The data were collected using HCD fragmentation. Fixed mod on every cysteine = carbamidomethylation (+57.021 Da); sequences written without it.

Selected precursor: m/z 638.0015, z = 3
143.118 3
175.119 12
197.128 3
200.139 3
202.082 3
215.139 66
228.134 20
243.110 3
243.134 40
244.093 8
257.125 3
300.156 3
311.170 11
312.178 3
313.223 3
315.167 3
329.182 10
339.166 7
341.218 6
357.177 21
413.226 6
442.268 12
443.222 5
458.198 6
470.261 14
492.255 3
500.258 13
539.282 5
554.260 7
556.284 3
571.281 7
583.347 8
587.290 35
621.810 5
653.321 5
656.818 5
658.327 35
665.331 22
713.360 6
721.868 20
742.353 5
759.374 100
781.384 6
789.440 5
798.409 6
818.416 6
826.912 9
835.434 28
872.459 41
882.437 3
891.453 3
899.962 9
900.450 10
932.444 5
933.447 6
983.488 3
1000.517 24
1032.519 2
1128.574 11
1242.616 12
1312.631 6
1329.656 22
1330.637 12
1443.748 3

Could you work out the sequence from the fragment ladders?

Neutral mass 1910.983 Da (precursor m/z 638.0015, 3+).

y series, reading in from the C-terminus, initial value water plus a proton (19.018):
y1 175.119: +156.101 = R
y2 312.178: +137.059 = H
y3 413.226: +101.048 = T
y4 500.258: +87.032 = S
y5 587.290: +87.032 = S
y6 658.327: +71.037 = A
y7 759.374: +101.047 = T
y8 872.459: +113.085 = L/I
y9 1000.517: +128.058 = Q
y10 1128.574: +128.057 = Q
y11 1242.616: +114.042 = N
y12 1329.656: +87.040 = S
Difference between MH+ and the last y ion: 582.33 = a gap (residues unknown)

b ions read from the N-terminal end; the starting point is a proton (1.007):
b2 243.134: +242.127 = a gap consistent with E + L/I, or K + N
b3 300.156: +57.022 = G
b4 357.177: +57.021 = G
b5 470.261: +113.084 = L/I
b6 583.347: +113.086 = L/I

Reading, N- to C-terminus: <gap 242.127>GGLLSNQQLTASSTHR (unresolved stretches are given as masses). L stands for leucine or isoleucine, which have the same mass.

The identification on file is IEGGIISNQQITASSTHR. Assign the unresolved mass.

242.127 Da is IE, whose residues add up to 242.127.
Its calculated mass is 1910.981 Da, and the precursor gives 1910.983.

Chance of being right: 99%
Fragment assignments: 175.119 y1; 312.178 y2; 413.226 y3; 500.258 y4; 587.290 y5; 658.327 y6; 759.374 y7; 872.459 y8; 1000.517 y9; 1128.574 y10; 1242.616 y11; 621.810 y11^2; 1329.656 y12; 665.331 y12^2; 721.868 y13^2; 835.434 y16^2; 899.962 y17^2; 243.134 b2; 300.156 b3; 357.177 b4; 470.261 b5; 583.347 b6; 742.353 y7-NH3; 983.488 y9-NH3; 556.284 y10-NH3^2; 1312.631 y12-NH3; 656.818 y12-NH3^2; 713.360 y13-NH3^2; 798.409 y15-NH3^2; 339.166 b4-H2O; 215.139 a2; 329.182 a4; 442.268 a5; 202.082 int. SN; 228.134 int. GGI; 243.110 int. NQ; 244.093 int. EGG; 257.125 int. QQ; 315.167 int. ISN; 341.218 int. GGII; 443.222 int. ISNQ; 458.198 int. SNQQ